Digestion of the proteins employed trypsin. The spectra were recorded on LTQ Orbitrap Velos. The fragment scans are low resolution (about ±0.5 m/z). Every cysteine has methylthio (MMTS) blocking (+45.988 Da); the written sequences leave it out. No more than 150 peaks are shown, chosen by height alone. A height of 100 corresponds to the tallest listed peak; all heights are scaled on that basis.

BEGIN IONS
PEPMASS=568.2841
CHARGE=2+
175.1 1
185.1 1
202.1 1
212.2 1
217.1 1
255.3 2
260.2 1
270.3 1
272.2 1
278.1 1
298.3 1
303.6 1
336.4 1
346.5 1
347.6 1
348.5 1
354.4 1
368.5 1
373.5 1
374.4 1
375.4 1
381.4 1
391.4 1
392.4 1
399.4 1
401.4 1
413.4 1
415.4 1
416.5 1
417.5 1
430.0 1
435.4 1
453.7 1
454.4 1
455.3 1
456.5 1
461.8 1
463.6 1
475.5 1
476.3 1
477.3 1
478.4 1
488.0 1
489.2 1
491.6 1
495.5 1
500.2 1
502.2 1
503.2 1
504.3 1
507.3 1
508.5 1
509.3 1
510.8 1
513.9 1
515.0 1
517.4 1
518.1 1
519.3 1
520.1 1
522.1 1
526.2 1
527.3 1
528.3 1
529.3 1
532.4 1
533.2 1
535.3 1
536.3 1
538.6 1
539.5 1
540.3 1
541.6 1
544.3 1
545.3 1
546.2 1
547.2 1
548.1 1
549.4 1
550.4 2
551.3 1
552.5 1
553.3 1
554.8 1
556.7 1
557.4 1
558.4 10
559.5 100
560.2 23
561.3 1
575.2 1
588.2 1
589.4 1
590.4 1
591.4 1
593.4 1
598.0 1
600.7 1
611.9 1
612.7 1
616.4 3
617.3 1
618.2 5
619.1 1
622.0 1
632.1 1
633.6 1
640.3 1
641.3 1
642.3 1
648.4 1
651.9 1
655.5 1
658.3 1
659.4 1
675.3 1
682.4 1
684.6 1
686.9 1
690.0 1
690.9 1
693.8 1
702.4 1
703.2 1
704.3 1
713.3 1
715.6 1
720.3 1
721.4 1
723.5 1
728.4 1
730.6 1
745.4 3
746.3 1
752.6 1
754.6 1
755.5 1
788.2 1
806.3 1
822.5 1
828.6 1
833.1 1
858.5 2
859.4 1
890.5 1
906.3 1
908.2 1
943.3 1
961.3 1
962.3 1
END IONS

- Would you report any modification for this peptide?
  None.

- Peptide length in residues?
  The peptide is 9 residues long.

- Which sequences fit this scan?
  QCIEAEIKR
Estimated confidence: 0.99

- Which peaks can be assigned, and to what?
  616.4  y5
745.4  y6
858.5  y7
559.5  p-H2O²⁺
560.2  p-NH3²⁺
617.3  y5 iso1
746.3  y6 iso1
859.4  y7 iso1